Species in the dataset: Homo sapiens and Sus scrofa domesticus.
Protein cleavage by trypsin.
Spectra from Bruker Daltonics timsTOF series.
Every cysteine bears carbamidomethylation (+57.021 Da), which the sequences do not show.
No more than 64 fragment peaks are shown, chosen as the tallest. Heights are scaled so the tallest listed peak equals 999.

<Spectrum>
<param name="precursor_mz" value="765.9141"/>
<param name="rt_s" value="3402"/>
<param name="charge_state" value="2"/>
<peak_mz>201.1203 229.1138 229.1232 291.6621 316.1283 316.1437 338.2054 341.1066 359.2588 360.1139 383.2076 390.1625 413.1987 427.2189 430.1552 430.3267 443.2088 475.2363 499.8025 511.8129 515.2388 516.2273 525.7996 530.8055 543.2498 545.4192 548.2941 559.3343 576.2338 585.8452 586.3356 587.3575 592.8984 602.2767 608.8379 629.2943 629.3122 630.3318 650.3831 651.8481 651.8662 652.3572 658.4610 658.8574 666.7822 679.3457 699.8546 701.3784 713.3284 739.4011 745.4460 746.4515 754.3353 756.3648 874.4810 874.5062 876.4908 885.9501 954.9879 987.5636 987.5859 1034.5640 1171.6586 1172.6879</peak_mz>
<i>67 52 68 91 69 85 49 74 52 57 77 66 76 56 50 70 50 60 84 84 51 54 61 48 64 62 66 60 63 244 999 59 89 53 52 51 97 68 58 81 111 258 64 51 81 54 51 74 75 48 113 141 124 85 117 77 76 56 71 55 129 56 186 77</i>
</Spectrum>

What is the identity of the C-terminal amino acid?
K = lysine.

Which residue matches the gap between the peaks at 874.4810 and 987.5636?
The two peaks differ by 113.0826; this matches leucine or isoleucine (L/I), residue mass 113.0841.

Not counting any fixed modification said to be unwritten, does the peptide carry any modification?
Yes, list deamidation on Q7.

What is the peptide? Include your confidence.
EVMPSIQ[+0.9840]SLDALVK
Confidence: 98%

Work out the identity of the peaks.
359.2588: y3
745.4460: y7
874.4810: y8
987.5636: y9
1171.6586: y11
586.3356: y11(2+)
651.8481: y12(2+)
701.3784: y13(2+)
229.1138: b2
201.1203: a2
316.1283: int MPS

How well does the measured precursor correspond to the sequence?
Using the theoretical m/z of 765.9078, one obtains an error of +8.2 ppm.

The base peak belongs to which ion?
Peak at m/z 586.3356, assigned y11(2+): the last 11 residues (PSIQSLDALVK), charge 2+.

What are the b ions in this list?
b2.

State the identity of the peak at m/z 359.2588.
Identity of m/z 359.2588: y3 - the last 3 residues (LVK), charge 1+.